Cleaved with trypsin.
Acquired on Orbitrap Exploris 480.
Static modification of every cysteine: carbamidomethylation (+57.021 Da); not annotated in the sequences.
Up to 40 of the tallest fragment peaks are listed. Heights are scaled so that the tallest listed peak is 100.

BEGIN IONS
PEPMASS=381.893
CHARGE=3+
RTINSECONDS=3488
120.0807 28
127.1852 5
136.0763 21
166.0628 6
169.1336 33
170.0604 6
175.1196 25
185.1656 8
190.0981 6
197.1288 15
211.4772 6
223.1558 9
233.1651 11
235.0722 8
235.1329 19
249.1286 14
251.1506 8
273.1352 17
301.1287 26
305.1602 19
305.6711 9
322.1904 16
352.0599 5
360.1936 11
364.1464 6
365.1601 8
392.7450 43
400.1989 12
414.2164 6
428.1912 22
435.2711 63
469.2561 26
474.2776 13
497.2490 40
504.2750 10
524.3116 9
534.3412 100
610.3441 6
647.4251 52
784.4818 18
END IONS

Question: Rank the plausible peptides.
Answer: PVYHIVLFR, 99%

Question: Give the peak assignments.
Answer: 534.3412 = y4, 435.2711 = y3, 647.4251 = y5, 392.7450 = y6 2+, 497.2490 = b4, 169.1336 = a2, 120.0807 = immonium F, 301.1287 = int YH, 469.2561 = a4, 175.1196 = y1, 136.0763 = immonium Y, 305.1602 = y2-NH3, 784.4818 = y6, 273.1352 = int YH-CO, 322.1904 = y2, 197.1288 = b2, 249.1286 = b4 2+, 474.2776 = y7 2+, 400.1989 = int VYH, 360.1936 = b3, 305.6711 = b5 2+, 223.1558 = int HI-CO, 251.1506 = int HI, 414.2164 = int YHI, 610.3441 = b5

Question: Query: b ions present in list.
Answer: b2, b3, b4 and b5.

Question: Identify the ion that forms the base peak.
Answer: The ion at m/z 534.3412 is y4, corresponding to the last 4 residues (VLFR), charge 1+.

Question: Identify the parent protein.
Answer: DNA, SC001 (AO090001000219, Q2UNV3, Aspergillus oryzae), residues 2 to 10.

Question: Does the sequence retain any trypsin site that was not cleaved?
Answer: No.